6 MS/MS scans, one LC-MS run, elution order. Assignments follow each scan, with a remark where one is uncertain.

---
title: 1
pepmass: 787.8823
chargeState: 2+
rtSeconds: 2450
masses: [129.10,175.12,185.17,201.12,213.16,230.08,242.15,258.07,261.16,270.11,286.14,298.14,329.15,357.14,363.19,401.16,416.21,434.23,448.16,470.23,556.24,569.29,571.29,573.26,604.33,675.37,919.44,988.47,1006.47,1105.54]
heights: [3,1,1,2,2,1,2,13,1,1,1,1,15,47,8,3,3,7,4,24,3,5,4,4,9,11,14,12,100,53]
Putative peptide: [+27.9949]-GGDVLVSEDAGLASEK
Match probability: 0.85
Also possible: none close
Marked peaks: 129.10 (y1-18), 185.17 (int VL-28), 213.16 (int VL), 230.08 (a3), 242.15 (int AGL), 258.07 (b3), 329.15 (a4), 357.14 (b4), 363.19 (y3), 434.23 (y4), 470.23 (b5), 569.29 (b6), 604.33 (y6), 675.37 (y7), 919.44 (y9), 1006.47 (y10), 1105.54 (y11)

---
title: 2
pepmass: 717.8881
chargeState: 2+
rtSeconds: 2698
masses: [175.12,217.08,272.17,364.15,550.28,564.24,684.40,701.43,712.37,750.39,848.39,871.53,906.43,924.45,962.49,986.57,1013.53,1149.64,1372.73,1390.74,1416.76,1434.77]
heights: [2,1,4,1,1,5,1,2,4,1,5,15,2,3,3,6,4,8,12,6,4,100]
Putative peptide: [+27.9949]-TRYDGINLVTVR
Match probability: 0.85
Also possible: none close
Marked peaks: 175.12 (y1), 564.24 (b4), 684.40 (y6-17), 701.43 (y6), 848.39 (b7), 871.53 (y8), 986.57 (y9), 1149.64 (y10), 1434.77 (prec)

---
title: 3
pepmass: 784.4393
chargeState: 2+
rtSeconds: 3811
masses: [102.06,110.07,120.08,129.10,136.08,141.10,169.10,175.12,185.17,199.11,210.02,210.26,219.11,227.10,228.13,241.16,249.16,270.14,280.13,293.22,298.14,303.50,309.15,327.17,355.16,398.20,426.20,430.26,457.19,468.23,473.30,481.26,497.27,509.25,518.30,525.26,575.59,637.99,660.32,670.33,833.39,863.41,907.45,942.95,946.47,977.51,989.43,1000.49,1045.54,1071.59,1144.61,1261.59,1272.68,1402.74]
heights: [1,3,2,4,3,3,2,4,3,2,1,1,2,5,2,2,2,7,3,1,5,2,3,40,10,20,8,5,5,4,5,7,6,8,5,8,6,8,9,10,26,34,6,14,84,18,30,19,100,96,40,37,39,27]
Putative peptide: [+27.9949]-LQGAVPAETISGVVAK
Match probability: 0.40
Also possible: none close
Marked peaks: 102.06 (Imm-E), 129.10 (y1-18), 228.13 (int GAV), 270.14 (b2), 280.13 (int PAE-18), 298.14 (int PAE), 309.15 (b3-18), 327.17 (b3), 398.20 (b4), 473.30 (y5), 497.27 (b5), 1071.59 (y11)

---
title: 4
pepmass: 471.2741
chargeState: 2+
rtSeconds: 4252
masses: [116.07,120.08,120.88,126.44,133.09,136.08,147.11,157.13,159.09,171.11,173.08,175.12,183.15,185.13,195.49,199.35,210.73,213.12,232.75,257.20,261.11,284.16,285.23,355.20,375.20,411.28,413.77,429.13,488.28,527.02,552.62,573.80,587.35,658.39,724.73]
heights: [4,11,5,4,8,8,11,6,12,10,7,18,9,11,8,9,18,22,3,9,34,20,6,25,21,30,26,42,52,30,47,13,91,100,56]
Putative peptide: [+27.9949]-ALAAVLAER
Match probability: 0.85
Also possible: none close
Marked peaks: 171.11 (int AV), 175.12 (y1), 185.13 (a2), 213.12 (b2), 284.16 (b3), 355.20 (b4), 375.20 (y3), 488.28 (y4), 587.35 (y5), 658.39 (y6)

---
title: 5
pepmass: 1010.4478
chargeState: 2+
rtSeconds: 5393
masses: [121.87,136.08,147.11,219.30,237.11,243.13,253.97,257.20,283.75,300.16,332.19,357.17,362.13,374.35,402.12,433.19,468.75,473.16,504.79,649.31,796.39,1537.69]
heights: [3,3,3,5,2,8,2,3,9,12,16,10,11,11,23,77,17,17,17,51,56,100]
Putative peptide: [+27.9949]-TIGGGDDAFNTFFSETGAGK
Match probability: 0.40
Also possible: none close
Marked peaks: 147.11 (y1), 243.13 (b2), 300.16 (b3), 332.19 (y4), 357.17 (b4), 649.31 (y7), 796.39 (y8)

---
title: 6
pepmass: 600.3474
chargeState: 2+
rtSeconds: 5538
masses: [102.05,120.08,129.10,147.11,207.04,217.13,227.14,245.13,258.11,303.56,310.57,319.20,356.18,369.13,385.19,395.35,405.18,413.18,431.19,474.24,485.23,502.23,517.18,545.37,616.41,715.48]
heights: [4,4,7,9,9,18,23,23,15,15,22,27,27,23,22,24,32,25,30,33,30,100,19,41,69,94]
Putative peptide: [+27.9949]-VVEEVALIATK
Match probability: 0.90
Also possible: none close
Marked peaks: 102.05 (Imm-E), 129.10 (y1-18), 147.11 (y1), 227.14 (b2), 319.20 (y3), 356.18 (b3), 485.23 (b4), 545.37 (y5), 616.41 (y6), 715.48 (y7)

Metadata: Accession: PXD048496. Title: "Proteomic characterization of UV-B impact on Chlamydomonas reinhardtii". This one is from Chlamydomonas reinhardtii. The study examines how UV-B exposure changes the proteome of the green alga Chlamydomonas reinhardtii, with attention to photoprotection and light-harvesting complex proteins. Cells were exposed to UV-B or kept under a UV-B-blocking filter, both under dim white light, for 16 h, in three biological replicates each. Sample details: material: cells, membrane-enriched pellet; treatment: UV-B; time: 16 h; medium: High Salt Medium. enzyme=trypsin. Data acquired on Q Exactive HF.